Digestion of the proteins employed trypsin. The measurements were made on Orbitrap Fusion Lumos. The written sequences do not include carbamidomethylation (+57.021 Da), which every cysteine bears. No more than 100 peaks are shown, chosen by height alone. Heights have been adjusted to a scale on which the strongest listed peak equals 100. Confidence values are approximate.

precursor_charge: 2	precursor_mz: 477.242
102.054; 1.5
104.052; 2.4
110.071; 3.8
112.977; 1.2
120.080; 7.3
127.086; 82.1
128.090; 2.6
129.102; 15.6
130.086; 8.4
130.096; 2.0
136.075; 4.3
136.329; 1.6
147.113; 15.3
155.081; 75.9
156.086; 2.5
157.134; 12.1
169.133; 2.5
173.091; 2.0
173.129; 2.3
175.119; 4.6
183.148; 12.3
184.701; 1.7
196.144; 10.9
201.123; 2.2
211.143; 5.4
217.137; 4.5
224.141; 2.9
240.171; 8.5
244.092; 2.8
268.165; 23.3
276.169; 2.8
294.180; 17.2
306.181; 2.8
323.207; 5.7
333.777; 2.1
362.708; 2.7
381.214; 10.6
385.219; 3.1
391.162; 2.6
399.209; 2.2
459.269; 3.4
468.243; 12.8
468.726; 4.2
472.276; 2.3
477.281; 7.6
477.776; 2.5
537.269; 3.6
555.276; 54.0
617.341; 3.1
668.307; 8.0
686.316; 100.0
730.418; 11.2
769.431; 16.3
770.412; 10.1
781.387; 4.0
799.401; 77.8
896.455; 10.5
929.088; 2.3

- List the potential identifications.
  GPLMSSSFK
Posterior probability: 0.99
Other possibilities: nothing close

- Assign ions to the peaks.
  147.113	y1
294.180	y2
381.214	y3
468.243	y4
555.276	y5
686.316	y6
799.401	y7
896.455	y8
155.081	b2
268.165	b3
399.209	b4
129.102	y1-H2O
130.086	y1-NH3
276.169	y2-H2O
537.269	y5-H2O
668.307	y6-H2O
781.387	y7-H2O
127.086	a2
240.171	a3
468.726	parent-NH3 2+
183.148	internal-PL-CO
211.143	internal-PL
104.052	Imm-M
120.080	Imm-F
128.090	a2 iso1
156.086	b2 iso1

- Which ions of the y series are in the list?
  y1, y2, y3, y4, y5, y6, y7 and y8.

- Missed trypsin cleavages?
  None were missed.